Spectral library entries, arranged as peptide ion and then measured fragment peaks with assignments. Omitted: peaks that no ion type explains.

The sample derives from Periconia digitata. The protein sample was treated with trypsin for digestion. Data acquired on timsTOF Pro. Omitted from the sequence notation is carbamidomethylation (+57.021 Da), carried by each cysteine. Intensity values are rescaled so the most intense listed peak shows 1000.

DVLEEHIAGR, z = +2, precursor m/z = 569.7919
> 1138.57;1000 "prec+"
> 924.49;408 "y8+"
> 811.40;298 "y7+"
> 682.36;261 "y6+"
> 553.31;127 "y5+"
> 907.45;34 "b8+"
> 664.34;34 "y6-H2O+"
> 586.26;31 "b5+"
> 836.41;30 "b7+"
> 723.33;30 "b6+"
> 416.26;27 "y4+"
> 695.33;20 "a6+"
> 793.39;20 "y7-H2O+"
> 454.23;17 "b8++"
> 303.17;15 "y3+"
> 503.27;12 "y9-H2O++"
> 328.19;11 "b3+"
Assignment confidence: 0.99

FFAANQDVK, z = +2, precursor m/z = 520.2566
> 745.38;1000 "y7+"
> 674.34;341 "y6+"
> 892.44;165 "y8+"
> 267.14;92 "a2+"
> 603.30;47 "y5+"
> 727.37;41 "y7-H2O+"
> 366.18;19 "b3+"
Assignment confidence: 0.99

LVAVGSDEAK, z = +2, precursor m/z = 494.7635
> 776.38;1000 "y8+"
> 606.27;374 "y6+"
> 705.34;231 "y7+"
> 875.45;103 "y9+"
> 284.19;41 "b3+"
> 531.23;31 "y5-H2O+"
> 485.77;29 "prec-H2O++"
> 549.24;28 "y5+"
> 462.21;19 "y4+"
> 383.26;14 "b4+"
> 588.26;12 "y6-H2O+"
> 218.15;12 "y2+"
Assignment confidence: 0.99